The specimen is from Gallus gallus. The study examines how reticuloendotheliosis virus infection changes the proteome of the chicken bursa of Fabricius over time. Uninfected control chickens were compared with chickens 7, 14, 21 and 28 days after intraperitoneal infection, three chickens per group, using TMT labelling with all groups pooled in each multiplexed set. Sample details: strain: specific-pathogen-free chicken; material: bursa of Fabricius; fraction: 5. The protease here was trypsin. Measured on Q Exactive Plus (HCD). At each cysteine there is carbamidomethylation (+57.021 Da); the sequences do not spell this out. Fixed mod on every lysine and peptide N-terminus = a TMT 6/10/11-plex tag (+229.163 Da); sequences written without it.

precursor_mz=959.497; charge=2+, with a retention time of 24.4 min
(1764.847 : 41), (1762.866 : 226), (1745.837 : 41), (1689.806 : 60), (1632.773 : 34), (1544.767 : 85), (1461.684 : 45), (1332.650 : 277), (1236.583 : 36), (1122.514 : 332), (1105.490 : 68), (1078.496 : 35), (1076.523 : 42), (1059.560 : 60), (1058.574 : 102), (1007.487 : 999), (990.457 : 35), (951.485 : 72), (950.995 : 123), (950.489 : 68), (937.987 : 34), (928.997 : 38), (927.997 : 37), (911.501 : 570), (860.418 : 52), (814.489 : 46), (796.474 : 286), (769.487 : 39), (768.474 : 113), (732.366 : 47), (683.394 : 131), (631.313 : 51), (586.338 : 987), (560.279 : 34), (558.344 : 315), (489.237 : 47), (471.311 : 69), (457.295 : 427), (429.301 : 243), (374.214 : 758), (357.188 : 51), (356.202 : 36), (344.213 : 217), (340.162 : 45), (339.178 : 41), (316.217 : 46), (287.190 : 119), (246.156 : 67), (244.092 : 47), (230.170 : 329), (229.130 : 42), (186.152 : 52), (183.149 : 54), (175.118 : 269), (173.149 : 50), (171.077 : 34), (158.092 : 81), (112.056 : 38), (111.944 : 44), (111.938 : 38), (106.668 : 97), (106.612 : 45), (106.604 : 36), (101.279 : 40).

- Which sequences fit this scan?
  GGLEPIN[+0.9840]FQTAADQAR (confident, 99%)

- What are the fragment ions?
  158.092 y1-NH3, 175.118 y1, 229.130 y2-NH3, 230.170 whole tag, 244.092 int. DQ, 246.156 y2, 287.190 b1, 316.217 a2, 344.213 b2, 356.202 y3-H2O, 357.188 y3-NH3, 374.214 y3, 429.301 a3, 457.295 b3, 489.237 y4, 558.344 a4, 560.279 y5, 586.338 b4, 631.313 y6, 683.394 b5, 732.366 y7, 768.474 a6, 796.474 b6, 860.418 y8, 911.501 b7, 950.489 precursor-H2O²⁺, 950.995 precursor-H2O²⁺ M+1, 990.457 y9-NH3, 1007.487 y9, 1058.574 b8, 1105.490 y10-NH3, 1122.514 y10, 1332.650 y12, 1461.684 y13, 1544.767 b13

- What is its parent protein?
  Ovalbumin (SERPINB14, P01012), residues 128 to 143; it is shared, with other genes numbering 2.

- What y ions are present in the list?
  y1, y2, y3, y4, y5, y6, y7, y8, y9, y10, y12 and y13.

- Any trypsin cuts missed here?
  Zero missed sites.